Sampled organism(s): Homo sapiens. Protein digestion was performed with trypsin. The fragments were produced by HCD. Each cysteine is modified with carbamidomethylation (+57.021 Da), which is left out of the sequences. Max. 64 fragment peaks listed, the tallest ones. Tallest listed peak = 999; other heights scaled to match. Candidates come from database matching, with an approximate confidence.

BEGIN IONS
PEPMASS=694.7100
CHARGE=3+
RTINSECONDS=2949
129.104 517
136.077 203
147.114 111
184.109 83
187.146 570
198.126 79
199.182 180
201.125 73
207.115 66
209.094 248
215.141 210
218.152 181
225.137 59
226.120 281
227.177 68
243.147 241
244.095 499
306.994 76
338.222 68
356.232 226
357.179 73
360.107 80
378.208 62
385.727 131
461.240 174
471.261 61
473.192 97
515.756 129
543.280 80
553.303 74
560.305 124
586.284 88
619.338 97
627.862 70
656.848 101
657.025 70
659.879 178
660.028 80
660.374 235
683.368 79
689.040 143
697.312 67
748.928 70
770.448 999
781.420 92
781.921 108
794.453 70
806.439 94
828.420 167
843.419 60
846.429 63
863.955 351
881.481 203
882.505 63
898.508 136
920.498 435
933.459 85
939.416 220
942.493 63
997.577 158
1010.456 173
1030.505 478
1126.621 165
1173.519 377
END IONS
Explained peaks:
- 129.104: y1-H2O
- 147.114: y1
- 201.125: y2-NH3
- 218.152: y2
- 225.137: b2-H2O
- 226.120: b2-NH3
- 243.147: b2
- 244.095: internal-NE
- 338.222: b3-H2O
- 356.232: b3
- 357.179: internal-EVQ
- 360.107: internal-DDE
- 385.727: y7^2
- 461.240: y4
- 471.261: b4
- 473.192: internal-IDDE
- 543.280: b9^2
- 553.303: internal-PLVNE
- 560.305: y5
- 586.284: b5
- 627.862: y11^2
- 656.848: b11^2
- 689.040: precursor-NH3^3
- 748.928: y13^2
- 770.448: y7
- 806.439: y14^2
- 828.420: b7
- 863.955: y15^2
- 881.481: y8-NH3
- 898.508: y8
- 920.498: y16^2
- 997.577: y9
- 1126.621: y10
Leading candidate: NKIDDELKEVQPLVNEAK
Match confidence: secure
Modified residues: none; Protein: Cytoplasmic dynein 2 heavy chain 1 (DYNC2H1, Q8NCM8); Location: 2972-2989; Stretches of unproven order: N1-K2, E6-L7, P12-L13, N15-E16